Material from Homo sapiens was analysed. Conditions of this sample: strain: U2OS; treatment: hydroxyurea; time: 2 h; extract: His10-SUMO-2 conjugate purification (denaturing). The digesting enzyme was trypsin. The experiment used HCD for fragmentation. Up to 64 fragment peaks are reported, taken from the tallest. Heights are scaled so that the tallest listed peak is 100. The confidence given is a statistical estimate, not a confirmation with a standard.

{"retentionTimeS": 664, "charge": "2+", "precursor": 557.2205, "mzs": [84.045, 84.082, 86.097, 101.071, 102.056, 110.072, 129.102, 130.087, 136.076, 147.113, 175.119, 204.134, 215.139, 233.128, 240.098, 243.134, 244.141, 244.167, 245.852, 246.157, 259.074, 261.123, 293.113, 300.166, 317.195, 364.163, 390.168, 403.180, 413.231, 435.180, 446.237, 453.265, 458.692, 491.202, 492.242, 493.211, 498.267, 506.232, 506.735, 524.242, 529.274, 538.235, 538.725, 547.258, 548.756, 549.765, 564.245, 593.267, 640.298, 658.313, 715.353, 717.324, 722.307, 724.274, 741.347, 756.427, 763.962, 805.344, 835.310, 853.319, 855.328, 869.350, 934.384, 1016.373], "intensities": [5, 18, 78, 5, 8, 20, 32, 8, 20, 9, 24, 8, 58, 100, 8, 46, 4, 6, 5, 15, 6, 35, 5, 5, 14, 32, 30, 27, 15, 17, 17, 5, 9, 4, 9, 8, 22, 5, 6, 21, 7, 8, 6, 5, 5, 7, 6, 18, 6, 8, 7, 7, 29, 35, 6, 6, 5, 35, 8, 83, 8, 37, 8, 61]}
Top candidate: PYEC[+57.0215]AEC[+57.0215]GK
Match probability: 0.85
Not ruled out: PYEC[+57.0215]AQ[+0.9840]C[+57.0215]GK 0.05
Another sequence also explains some of the peaks.
Elemental formula: C45H68N12O17S2
Theoretical neutral mass: 1112.4267 Da
Precursor error: -0.2 ppm
Share of listed intensity explained: 43%
Bonds covered: 8 of 8
Observed mass: 1112.426 Da
Order not shown by the fragments: none
Assigned peaks (best match): a2 = 233.13; y7 = 853.32; y8 = 1016.37; y6 = 724.27; b2 = 261.12; y1-H2O = 129.10; y3 = 364.16; b3 = 390.17; imm(Y) = 136.08; imm(K-NH3) = 84.08; y1 = 147.11; y2 = 204.13; y1-NH3 = 130.09; y4 = 493.21; imm(E) = 102.06; y7-H2O = 835.31; y5 = 564.25; imm(E-H2O) = 84.05